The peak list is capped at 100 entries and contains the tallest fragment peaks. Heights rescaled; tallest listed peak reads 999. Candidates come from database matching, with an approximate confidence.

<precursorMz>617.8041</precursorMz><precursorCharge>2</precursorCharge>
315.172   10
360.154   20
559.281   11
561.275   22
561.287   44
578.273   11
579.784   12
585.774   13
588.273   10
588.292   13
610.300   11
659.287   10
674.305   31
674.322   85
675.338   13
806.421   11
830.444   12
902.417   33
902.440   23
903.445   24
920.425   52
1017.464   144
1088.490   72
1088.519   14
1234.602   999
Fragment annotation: 561.287 y5; 920.425 y8; 315.172 b3; 674.322 b6; 902.440 b8; 1017.464 b9; 1088.490 b10; 659.287 y6-NH3; 902.417 y8-H2O; 1234.602 p; 360.154 internal PFD; 903.445 b8 iso1
Plausible peptides:
1. GTRPFDIDDAK	99%
Modified residues: none
Calculated monoisotopic mass: 1233.5990 Da
Bond coverage: 5 of 10
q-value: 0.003
Source protein: TonB-dependent receptor (CC_3013, Q9A430)
Position in protein: 1023-1033
Protein's organism: Caulobacter vibrioides
Precursor neutral mass: 1233.594 Da
Residues the ladder does not order: G1-R3, P4-D6, I7-D8

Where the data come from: Derived from Caulobacter vibrioides. Exponential cultures treated 1 h with 190 µM CuSO4, fixed in paraformaldehyde, lysed by cell disruption with SDS; FASP digestion; nanoElute C18 nano-LC on timsTOF Pro with PASEF acquisition. enzyme=trypsin. Run on timsTOF Pro.